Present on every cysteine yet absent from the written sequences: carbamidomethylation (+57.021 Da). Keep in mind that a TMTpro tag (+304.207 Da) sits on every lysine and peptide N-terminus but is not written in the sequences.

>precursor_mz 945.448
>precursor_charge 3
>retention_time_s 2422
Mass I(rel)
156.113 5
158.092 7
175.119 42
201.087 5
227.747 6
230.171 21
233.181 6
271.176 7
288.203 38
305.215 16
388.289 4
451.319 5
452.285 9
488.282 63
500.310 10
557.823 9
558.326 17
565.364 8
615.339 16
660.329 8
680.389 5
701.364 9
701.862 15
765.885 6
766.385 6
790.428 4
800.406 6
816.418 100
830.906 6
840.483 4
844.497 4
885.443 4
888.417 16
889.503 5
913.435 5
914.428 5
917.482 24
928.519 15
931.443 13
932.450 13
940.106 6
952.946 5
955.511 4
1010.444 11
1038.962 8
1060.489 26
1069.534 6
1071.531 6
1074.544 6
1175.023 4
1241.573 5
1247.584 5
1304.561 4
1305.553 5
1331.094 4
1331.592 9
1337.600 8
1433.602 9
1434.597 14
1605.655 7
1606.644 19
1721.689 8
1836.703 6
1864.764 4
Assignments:
175.119: y1 +R
288.203: y2 +L
488.282: y4 +AE
660.329: y6 +GD
816.418: y8 +GV
931.443: y9 +N[+0.9840]
1060.489: y10 +E
1304.561: y12 +ED
1433.602: y13 +E
1605.655: y15 +GD
452.285: b1 +F
500.310: b3++ +KD
557.823: b4++ +D
615.339: b5++ +D
701.364: b7++ +GD
765.885: b8++ +E
158.092: y1-NH3
271.176: y2-NH3
913.435: y9-H2O
914.428: y9-NH3
201.087: int(AE)
305.215: cleaved tag
701.862: b7++ isotope
766.385: b8++ isotope
932.450: y9 isotope
1305.553: y12 isotope
1434.597: y13 isotope
Likeliest peptide: FKDDDGDEEDEN[+0.9840]GVGDAELR
Probability correct: 90%
PTMs: deamidation on N12; Matched intensity: 62%; Backbone bonds with an ion: 13 of 19; Taxon: Homo sapiens; Residues whose order the peaks leave open: K2-D3, G6-D7, E9-D10, G13-V14, G15-D16, A17-E18

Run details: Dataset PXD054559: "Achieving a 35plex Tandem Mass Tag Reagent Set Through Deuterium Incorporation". The origin of the sample is Homo sapiens. Sample conditions: material: cells. Protein cleavage by trypsin. Fragmentation | HCD.